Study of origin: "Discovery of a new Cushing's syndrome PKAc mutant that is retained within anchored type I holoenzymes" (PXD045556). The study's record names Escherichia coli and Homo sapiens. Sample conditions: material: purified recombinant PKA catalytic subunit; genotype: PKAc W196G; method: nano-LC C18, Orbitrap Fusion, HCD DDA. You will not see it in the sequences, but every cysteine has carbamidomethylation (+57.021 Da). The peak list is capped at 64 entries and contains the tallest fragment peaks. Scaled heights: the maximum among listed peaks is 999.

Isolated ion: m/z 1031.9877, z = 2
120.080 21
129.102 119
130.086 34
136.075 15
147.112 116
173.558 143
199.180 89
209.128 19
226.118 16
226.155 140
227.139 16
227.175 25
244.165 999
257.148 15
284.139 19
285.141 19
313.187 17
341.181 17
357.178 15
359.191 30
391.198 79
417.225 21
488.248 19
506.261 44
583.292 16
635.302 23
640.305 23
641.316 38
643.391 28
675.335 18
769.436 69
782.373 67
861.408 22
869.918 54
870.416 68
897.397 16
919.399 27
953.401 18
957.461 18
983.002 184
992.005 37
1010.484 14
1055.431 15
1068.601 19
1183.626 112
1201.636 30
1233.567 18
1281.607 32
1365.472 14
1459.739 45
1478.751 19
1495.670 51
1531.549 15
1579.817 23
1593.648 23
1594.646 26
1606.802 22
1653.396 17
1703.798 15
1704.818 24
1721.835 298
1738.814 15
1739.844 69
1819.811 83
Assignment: IIPYRGS[Phospho]WLDFEFDPK
Confidence: almost certain
Share of listed intensity explained: 76%; Bond coverage: 10 of 15
Peak assignments:
immonium F	120.080
y_1-H2O	129.102
y_1-NH3	130.086
immonium Y	136.075
y_1	147.112
a_2	199.180
y_2-H2O	226.155
y_2-NH3	227.139
b_2	227.175
y_2	244.165
y_3-H2O	341.181
y_3	359.191
internal-PYR	417.225
y_4-H2O	488.248
y_4	506.261
y_5	635.302
b_5	643.391
b_7-H3PO4	769.436
y_6	782.373
b_14-H3PO4++	861.408
y_14-H3PO4++	869.918
y_14-H3PO4++ M+1	870.416
y_7	897.397
parent-H3PO4++	983.002
y_8	1010.484
b_9-H3PO4	1068.601
b_10-H3PO4	1183.626
b_10	1281.607
b_12-H3PO4	1459.739
b_13-H3PO4	1606.802
b_14-H3PO4	1721.835
y_14-H3PO4	1738.814
b_14	1819.811